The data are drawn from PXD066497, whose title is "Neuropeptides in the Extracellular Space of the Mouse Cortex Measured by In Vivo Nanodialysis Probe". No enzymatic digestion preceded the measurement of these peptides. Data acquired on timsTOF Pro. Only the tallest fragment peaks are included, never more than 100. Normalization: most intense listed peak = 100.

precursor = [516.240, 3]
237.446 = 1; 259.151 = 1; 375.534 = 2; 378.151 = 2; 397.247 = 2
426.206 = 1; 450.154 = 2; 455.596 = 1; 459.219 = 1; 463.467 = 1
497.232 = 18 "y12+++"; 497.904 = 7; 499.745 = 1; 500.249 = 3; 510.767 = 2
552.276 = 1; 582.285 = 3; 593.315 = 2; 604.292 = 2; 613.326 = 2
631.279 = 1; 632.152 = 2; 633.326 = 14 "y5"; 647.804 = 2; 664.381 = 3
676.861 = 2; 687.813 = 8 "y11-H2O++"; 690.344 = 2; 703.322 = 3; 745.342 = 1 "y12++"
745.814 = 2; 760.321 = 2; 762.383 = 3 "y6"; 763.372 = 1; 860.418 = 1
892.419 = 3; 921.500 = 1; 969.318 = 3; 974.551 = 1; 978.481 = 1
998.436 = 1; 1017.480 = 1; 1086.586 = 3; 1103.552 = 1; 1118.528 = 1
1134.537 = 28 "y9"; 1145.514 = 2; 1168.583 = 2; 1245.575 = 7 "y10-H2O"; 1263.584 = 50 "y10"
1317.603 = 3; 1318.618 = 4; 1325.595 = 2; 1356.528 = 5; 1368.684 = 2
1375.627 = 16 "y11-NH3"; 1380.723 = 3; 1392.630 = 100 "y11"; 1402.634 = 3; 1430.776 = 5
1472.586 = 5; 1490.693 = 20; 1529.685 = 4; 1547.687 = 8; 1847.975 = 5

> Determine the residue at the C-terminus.
That is aspartate (D).

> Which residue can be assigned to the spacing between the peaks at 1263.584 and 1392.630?
The observed gap, 129.046, agrees with the residue mass of glutamate (E), 129.043.

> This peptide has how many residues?
13 residues long.

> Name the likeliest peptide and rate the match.
GPEESREEVRFPD
Confidence: 0.98
Competing matches: none in contention